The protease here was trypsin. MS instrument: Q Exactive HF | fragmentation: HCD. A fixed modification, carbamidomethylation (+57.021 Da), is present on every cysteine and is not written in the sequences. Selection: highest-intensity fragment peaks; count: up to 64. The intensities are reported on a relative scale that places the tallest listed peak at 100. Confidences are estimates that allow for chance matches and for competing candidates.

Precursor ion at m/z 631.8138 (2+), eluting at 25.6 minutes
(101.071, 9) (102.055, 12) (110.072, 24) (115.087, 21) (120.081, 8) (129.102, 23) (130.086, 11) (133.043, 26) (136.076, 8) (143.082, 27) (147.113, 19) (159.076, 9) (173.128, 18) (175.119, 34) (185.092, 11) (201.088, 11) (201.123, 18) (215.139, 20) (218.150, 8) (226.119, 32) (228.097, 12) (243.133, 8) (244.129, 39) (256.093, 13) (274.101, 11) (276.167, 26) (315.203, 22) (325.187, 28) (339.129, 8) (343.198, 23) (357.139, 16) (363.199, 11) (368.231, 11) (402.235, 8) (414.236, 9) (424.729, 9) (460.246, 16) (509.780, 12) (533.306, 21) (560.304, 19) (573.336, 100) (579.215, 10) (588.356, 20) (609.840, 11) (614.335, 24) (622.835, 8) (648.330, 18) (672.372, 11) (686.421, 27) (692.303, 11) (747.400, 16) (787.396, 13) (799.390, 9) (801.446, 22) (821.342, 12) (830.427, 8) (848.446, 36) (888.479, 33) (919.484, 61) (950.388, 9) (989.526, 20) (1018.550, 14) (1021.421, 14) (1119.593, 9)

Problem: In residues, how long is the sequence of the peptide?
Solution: 12 amino acid residues.

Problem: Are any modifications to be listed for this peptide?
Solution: Negative.

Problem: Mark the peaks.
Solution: 175.119 y(1) +R, 276.167 y(2) +T, 363.199 y(3) +S, 573.336 y(5) +PI, 686.421 y(6) +I, 801.446 y(7) +D, 888.479 y(8) +S, 989.526 y(9) +T, 274.101 b(3) +DGT, 256.093 b(3)-H2O, 357.139 b(4)-H2O

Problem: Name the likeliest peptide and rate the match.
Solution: DGTTSDIPISTR (99%)
Probable co-eluting peptide: ELAEELDECR, charge 2, m/z 632.28; its peaks: 243.133 b(2), 579.215 y(4), 692.303 y(5), 821.342 y(6), 950.388 y(7), 1021.421 y(8)